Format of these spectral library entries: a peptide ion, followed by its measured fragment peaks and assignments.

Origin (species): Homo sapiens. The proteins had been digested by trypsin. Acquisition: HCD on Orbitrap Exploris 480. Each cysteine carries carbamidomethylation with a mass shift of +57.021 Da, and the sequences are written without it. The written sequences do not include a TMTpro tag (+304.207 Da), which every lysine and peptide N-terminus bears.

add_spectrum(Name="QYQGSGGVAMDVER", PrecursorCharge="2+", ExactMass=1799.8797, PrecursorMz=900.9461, peak_mz=[112.05,112.09,116.07,136.06,136.08,138.05,152.06,158.09,173.15,175.12,226.12,230.17,248.19,269.12,287.13,304.16,305.21,312.05,318.11,322.24,386.20,389.18,403.23,405.28,433.27,451.32,491.75,501.23,518.26,566.35,568.34,596.34,619.34,649.30,696.40,720.33,720.38,724.40,748.38,781.42,868.45,876.42,892.43,933.45,973.49,982.49,1020.48,1053.59,1077.50,1081.56,1152.59,1188.53,1205.56,1368.62,1398.67,1496.68,1553.69,1571.72,1626.74,1628.74,1643.76,1644.76,1645.77,1672.76], abundance=[0.140,0.067,0.065,0.256,0.041,0.046,0.311,0.081,0.045,0.631,0.049,0.347,0.053,0.065,0.082,0.054,0.203,0.068,0.060,0.044,0.044,0.045,0.903,0.167,0.509,0.112,0.063,0.073,0.091,0.053,0.080,0.155,0.059,0.067,0.050,0.103,0.040,0.172,0.173,0.056,0.060,0.064,0.043,0.117,0.042,0.158,0.077,0.129,0.295,0.076,0.062,0.093,0.127,0.273,0.070,0.039,0.050,0.126,0.153,0.189,0.498,0.775,1.000,0.046], ann=["","Imm-R-NH3","","","Imm-Y","","","y(1)-NH3","","y(1)","","","","","y(2)-NH3","y(2)","tag ion","","internal AMD","","y(3)-NH3","","y(3)","a(1)","b(1)","","","y(4)-NH3","y(4)","","a(2)","b(2)","","y(5)","a(3)","y(6)","","b(3)","","b(4)","b(5)","y(8)","prec-NH3++","y(9)","","b(7)","y(10)","","y(11)","b(8)","b(9)","y(12)-NH3","y(12)","y(13)","b(11)","","","","","","","","",""])
How sure: almost certain